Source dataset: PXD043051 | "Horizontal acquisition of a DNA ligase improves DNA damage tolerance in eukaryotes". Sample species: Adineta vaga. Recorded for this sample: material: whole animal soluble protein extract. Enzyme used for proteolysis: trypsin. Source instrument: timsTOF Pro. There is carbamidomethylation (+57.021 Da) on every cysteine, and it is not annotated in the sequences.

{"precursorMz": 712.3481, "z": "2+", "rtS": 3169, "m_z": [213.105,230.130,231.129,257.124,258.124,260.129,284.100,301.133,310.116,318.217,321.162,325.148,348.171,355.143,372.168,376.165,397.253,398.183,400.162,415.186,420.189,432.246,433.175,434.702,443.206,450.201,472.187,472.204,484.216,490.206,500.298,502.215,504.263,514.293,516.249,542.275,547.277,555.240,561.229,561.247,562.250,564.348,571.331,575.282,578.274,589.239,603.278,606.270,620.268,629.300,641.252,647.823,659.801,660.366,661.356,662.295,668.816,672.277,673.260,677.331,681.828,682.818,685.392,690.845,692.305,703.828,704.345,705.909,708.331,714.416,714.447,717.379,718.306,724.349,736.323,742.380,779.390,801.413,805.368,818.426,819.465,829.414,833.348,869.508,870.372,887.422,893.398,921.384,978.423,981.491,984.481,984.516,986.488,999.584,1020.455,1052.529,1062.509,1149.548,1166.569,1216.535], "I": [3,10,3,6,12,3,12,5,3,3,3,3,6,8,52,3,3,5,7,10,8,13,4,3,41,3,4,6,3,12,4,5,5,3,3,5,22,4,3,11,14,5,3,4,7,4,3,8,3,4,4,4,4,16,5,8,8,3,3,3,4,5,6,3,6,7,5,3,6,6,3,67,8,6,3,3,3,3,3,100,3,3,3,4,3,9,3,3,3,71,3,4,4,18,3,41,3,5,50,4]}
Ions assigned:
y4	432.246
y5 +D	547.277
y7 +GL	717.379
y8 +T	818.426
y9 +Y	981.491
y10 +A	1052.529
y11 +N	1166.569
b2 +AW	258.124
b3 +N	372.168
b4 +A	443.206
b5 +Y	606.270
y11-NH3	1149.548
y11-NH3++	575.282
b3-NH3	355.143
b5-NH3	589.239
a2	230.130
a5	578.274
parent-NH3++	703.828
WN internal	301.133
LDDA internal	415.186
NAYT internal	450.201
Plausible peptides:
#1 AWNAYTGLDDAVK 99%
Formula: C64H94N16O21
Error: +2.6 ppm
Share of listed intensity explained: 59%
Cleavages seen: 7 of 12
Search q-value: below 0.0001
Neutral mass: 1422.682 Da
Residues whose order the peaks leave open: A1-W2, G7-L8, D10-K13